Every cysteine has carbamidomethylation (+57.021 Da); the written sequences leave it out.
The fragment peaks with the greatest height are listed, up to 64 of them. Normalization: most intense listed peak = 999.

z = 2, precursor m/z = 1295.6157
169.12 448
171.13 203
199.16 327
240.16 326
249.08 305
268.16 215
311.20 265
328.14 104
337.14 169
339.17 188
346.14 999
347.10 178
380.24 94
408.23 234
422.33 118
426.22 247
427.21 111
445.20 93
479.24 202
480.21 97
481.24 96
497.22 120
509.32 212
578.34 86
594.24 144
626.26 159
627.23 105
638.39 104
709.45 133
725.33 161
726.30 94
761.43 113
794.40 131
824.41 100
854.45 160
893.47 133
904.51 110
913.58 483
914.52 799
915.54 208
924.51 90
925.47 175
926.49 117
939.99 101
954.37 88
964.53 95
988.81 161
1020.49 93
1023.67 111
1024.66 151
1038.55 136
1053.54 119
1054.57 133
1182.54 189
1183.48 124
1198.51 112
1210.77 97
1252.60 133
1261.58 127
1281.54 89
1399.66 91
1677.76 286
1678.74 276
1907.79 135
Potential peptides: none found
Measured neutral mass: 2589.217 Da

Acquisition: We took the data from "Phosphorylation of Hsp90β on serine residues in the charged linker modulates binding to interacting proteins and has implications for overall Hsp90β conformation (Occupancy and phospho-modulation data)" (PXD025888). The origin of the sample is Homo sapiens. MS used: Orbitrap Fusion. Fragment tolerance: 0.5 m/z.